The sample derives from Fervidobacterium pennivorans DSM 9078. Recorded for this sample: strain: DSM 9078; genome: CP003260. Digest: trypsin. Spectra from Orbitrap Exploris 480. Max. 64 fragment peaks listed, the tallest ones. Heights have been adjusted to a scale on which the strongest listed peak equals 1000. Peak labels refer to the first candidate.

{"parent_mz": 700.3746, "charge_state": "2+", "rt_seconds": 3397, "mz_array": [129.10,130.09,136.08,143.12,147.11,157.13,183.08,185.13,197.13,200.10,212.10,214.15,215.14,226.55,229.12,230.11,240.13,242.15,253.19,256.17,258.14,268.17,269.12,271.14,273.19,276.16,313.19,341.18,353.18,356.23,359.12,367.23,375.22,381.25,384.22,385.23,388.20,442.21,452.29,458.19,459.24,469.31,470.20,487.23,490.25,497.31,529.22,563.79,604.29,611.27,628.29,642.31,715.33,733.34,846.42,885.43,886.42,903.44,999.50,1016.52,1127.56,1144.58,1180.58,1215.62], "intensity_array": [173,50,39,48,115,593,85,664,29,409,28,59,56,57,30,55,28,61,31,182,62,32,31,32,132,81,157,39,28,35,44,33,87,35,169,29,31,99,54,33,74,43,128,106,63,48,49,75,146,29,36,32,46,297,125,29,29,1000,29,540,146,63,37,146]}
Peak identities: y1 +K 147.11 | y2 +E 276.16 | y3 +V 375.22 | y4 +D 490.25 | y5 +N 604.29 | y6 +E 733.34 | y7 +I 846.42 | y8 +G 903.44 | y9 +L 1016.52 | y10 +Q 1144.58 | y11 +A 1215.62 | b2 +AL 185.13 | b3 +A 256.17 | b4 +Q 384.22 | b5 +L 497.31 | y1-18 129.10 | y1-17 130.09 | y2-18 258.14 | y6-18 715.33 | y8-18 885.43 | y8-17 886.42 | y9-17 999.50 | y10-17 1127.56 | y10-18^2 563.79 | a2 157.13 | a4 356.23 | a5 469.31 | int(AQ) 200.10 | int(QL-28) 214.15 | int(VE) 229.12 | int(QL) 242.15 | int(LAQ) 313.19 | int(END) 359.12 | int(ENDV) 458.19
Ranking: {"ALAQLGIENDVEK": "99%"}
Modifications: none
Molecular formula: C60H102N16O22
Monoisotopic mass: 1398.7355 Da
Precursor error: -0.6 ppm
Share of listed intensity explained: 79%
Bond coverage: 11 of 12
Observed mass: 1398.735 Da
Stretches of unproven order: A1-L2